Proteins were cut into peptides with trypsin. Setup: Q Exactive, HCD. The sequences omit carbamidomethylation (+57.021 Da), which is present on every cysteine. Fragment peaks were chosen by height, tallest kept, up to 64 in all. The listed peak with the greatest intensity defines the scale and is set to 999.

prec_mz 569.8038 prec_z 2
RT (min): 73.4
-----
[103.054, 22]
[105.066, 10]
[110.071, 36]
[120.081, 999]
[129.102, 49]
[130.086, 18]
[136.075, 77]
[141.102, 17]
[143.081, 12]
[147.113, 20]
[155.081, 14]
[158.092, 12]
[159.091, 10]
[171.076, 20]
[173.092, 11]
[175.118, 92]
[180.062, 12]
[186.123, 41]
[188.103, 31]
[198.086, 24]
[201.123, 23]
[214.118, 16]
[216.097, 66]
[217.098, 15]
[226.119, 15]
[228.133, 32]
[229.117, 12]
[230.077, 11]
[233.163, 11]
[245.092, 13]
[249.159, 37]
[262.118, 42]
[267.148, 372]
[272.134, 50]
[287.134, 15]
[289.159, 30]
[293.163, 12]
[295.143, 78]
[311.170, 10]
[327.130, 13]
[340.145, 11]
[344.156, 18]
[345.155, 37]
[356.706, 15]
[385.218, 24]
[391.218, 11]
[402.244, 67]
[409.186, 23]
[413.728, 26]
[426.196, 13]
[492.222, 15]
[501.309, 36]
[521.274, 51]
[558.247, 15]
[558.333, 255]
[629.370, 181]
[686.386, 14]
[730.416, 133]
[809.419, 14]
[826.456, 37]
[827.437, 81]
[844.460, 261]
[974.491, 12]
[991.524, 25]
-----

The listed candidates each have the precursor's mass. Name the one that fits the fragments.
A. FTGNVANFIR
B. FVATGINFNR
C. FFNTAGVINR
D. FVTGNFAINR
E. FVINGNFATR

Select C (FFNTAGVINR).

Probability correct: 99%
What each peak is: 175.118 -> y(1) +R, 289.159 -> y(2) +N, 402.244 -> y(3) +I, 501.309 -> y(4) +V, 558.333 -> y(5) +G, 629.370 -> y(6) +A, 730.416 -> y(7) +T, 844.460 -> y(8) +N, 991.524 -> y(9) +F, 295.143 -> b(2) +FF, 409.186 -> b(3) +N, 158.092 -> y(1)-17, 272.134 -> y(2)-17, 385.218 -> y(3)-17, 356.706 -> y(7)-18^2, 826.456 -> y(8)-18, 827.437 -> y(8)-17, 413.728 -> y(8)-18^2, 492.222 -> b(4)-18, 267.148 -> a(2), 155.081 -> internal-TA-18, 173.092 -> internal-TA, 188.103 -> internal-NT-28, 198.086 -> internal-NT-18, 216.097 -> internal-NT, 228.133 -> internal-IN, 262.118 -> internal-FN, 287.134 -> internal-NTA, 344.156 -> internal-NTAG, 120.081 -> imm. F, 217.098 -> internal-NT 13C